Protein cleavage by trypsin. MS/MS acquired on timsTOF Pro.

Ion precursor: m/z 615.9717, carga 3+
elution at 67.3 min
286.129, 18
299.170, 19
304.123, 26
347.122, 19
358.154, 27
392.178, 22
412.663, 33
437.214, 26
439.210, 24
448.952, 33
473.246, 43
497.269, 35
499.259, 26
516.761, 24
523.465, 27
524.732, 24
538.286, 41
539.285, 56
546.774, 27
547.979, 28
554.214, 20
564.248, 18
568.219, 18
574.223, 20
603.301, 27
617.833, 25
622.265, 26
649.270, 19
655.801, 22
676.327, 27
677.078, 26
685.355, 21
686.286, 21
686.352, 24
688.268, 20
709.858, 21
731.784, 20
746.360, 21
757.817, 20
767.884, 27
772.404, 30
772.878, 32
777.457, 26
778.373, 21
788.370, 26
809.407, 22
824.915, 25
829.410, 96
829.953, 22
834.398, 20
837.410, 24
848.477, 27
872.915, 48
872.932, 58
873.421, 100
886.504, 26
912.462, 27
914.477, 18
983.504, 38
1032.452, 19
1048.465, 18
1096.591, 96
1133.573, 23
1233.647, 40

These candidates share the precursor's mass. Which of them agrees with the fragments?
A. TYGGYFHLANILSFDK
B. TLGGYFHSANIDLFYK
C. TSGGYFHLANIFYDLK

Option C.

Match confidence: 99%
Identified fragments: int. LAN 299.170 | int. YDL 392.178 | b10++ 524.732 | y4 538.286 | y5 685.355 | y12++ 772.404 | y14++ 829.410 | y15++ 872.932 | y7 912.462 | y8 983.504 | b10 1048.465 | y9 1096.591 | y10 1233.647